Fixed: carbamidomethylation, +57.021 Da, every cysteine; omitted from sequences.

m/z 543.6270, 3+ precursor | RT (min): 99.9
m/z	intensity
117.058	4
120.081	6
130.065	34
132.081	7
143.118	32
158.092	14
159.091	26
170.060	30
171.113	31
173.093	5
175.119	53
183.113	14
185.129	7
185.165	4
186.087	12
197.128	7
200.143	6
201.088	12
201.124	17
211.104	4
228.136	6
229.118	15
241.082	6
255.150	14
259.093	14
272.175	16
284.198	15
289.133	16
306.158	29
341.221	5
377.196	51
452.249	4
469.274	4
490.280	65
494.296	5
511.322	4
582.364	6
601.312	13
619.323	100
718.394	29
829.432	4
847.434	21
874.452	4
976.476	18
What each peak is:
- 175.119: y1
- 306.158: y2
- 377.196: y3
- 490.280: y4
- 619.323: y5
- 718.394: y6
- 847.434: y7
- 976.476: y8
- 171.113: b2
- 284.198: b3
- 511.322: b5
- 582.364: b6
- 158.092: y1-NH3
- 289.133: y2-NH3
- 601.312: y5-H2O
- 494.296: b5-NH3
- 143.118: a2
- 173.093: int(AE-CO)
- 185.129: int(AL)
- 186.087: int(NA)
- 201.088: int(AE)
- 201.124: int(EV-CO)
- 228.136: int(LN)
- 229.118: int(EV)
- 241.082: int(EE-H2O)
- 259.093: int(EE)
- 341.221: int(LLN)
Putative peptide: VALLNAAEEVELAMR
ID confidence: very strong
Competing matches: n/a
Formula: C70H121N19O23S; Calculated monoisotopic mass: 1627.8603 Da; Error: -0.7 ppm; Bond coverage: 12 of 14; Protein: RNA polymerase sigma factor (NMQ05_08380, A0ACD4BAZ8); Protein positions: 124-138; Neutral mass: 1627.859 Da; Order not fixed by the main ion series: V1-A2, L4-N5

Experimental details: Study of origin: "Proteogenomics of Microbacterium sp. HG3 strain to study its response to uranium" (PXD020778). The analysed material came from Microbacterium sp. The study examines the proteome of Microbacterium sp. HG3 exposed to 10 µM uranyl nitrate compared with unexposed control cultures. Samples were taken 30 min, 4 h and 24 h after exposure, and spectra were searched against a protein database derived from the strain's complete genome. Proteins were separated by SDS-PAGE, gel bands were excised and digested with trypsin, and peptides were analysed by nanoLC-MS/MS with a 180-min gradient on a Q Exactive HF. Conditions of this sample: strain: HG3. The protein sample was treated with trypsin for digestion. Instrument of acquisition: Q Exactive HF.